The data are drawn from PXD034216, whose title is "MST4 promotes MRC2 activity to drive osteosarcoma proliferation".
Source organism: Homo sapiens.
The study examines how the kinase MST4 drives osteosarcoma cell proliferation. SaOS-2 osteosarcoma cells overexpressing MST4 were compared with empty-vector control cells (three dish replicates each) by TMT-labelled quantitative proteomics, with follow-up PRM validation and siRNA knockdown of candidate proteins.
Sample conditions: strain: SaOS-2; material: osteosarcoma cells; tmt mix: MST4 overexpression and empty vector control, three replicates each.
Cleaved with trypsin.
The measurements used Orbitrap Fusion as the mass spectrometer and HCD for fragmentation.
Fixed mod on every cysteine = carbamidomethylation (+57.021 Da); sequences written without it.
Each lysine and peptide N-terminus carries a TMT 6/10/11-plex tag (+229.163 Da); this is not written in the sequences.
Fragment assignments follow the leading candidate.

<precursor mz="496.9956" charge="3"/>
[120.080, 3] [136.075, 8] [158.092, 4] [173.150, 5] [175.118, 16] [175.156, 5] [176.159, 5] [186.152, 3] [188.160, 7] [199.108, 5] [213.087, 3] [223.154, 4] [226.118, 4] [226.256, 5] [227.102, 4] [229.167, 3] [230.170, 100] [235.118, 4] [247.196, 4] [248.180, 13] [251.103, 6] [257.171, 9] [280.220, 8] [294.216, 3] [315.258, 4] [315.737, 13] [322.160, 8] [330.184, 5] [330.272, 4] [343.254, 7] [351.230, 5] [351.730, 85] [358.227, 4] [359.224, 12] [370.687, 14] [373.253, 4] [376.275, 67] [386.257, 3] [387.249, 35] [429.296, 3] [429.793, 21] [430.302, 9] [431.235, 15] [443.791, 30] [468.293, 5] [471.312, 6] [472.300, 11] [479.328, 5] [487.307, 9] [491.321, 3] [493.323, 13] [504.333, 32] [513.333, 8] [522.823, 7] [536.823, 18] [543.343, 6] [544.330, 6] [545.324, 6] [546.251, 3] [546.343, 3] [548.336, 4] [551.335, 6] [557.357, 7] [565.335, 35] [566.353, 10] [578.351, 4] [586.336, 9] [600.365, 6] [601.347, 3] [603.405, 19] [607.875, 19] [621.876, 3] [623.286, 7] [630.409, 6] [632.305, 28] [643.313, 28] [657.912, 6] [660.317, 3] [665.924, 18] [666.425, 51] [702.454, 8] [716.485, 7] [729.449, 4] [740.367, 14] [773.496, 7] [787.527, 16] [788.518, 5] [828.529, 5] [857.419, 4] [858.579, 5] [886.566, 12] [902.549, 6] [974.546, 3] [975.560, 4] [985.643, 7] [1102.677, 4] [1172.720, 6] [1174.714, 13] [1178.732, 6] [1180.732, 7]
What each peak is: {"y1": 376.275, "y2": 504.333, "y3": 603.405, "y4": 716.485, "y5": 787.527, "y6": 902.549, "b1++": 294.216, "b2": 702.454, "b2++": 351.730, "b3": 773.496, "b3++": 387.249, "b4": 886.566, "b4++": 443.791, "b5": 985.643, "b5++": 493.323, "b6++": 557.357, "y2-NH3": 487.307, "a4": 858.579, "prec-NH3+++": 491.321, "tag ion": 230.170}
First choice: KDALVQK (very strong, 99%)
Mods: only the fixed ones; Molecular formula: C59[13C]12H124N13[15N]3O17; Theoretical neutral mass: 1487.9644 Da; Precursor error: +0.4 ppm; Taxon: Homo sapiens; Order taken from the database: none